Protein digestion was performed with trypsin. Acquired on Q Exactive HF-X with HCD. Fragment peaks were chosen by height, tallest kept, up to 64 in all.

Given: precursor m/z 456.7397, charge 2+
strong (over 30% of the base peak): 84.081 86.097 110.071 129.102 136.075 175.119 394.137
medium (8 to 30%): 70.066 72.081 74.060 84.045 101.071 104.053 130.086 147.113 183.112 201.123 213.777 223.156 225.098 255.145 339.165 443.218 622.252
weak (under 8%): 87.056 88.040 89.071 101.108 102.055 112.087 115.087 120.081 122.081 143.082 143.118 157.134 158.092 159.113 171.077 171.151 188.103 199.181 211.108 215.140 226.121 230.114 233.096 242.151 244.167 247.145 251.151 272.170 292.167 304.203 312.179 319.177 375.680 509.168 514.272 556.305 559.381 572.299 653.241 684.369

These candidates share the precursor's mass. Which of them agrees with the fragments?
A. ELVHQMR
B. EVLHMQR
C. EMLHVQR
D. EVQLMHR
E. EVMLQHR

D, that is, EVQLMHR. How many b and y ions does each candidate match? 1 for A, 2 for B, 1 for C, 5 for D and 3 for E.

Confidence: 98%
Peak annotations:
y(1) +R 175.119
y(2) +H 312.179
y(3) +M 443.218
y(4) +L 556.305
y(5) +Q 684.369
y(1)-NH3 158.092
b(2)-H2O 211.108
b(3)-H2O 339.165
a(1) 102.055
a(2) 201.123
immonium V 72.081
immonium E-H2O 84.045
immonium L/I 86.097
immonium Q 101.071
immonium M 104.053
immonium H 110.071
immonium R-NH3 112.087